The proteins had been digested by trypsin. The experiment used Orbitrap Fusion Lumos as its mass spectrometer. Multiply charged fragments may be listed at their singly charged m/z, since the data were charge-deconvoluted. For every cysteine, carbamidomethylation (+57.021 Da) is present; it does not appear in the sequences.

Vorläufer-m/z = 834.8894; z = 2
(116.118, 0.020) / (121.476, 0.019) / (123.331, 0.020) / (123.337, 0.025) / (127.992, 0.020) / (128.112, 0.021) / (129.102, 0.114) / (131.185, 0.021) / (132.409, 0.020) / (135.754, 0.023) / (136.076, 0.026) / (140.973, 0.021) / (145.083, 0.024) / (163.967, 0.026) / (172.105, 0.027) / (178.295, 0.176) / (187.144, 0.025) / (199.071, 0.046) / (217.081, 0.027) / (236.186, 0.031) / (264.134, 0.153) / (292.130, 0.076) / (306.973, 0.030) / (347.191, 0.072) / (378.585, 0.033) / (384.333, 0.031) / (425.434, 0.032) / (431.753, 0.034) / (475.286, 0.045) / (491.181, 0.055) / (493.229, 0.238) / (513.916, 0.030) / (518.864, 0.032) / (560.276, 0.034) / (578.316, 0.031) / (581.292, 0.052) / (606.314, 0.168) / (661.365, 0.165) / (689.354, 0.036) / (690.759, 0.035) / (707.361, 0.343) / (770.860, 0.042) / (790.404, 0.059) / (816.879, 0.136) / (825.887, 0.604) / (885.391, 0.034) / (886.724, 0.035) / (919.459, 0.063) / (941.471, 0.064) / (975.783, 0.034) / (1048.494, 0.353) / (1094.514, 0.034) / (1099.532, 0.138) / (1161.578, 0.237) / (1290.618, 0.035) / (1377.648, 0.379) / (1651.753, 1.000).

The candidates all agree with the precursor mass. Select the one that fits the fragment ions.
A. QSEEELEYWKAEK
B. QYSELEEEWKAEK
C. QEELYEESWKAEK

Choice B (QYSELEEEWKAEK). Matches (b and y ions) = 4 for A, 11 for B and 4 for C.

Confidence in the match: 0.99
Labelled peaks: 825.887 -> prec-H2O^2+; 1377.648 -> y11; 1048.494 -> y8; 493.229 -> int. YSEL; 1161.578 -> y9; 661.365 -> y5; 264.134 -> a2; 129.102 -> y1-H2O; 292.130 -> b2; 347.191 -> y3; 790.404 -> y6; 491.181 -> b4-NH3; 581.292 -> y9^2+; 199.071 -> int. SE-H2O; 475.286 -> y4; 770.860 -> y12^2+; 1290.618 -> y10; 217.081 -> int. SE; 136.076 -> immonium Y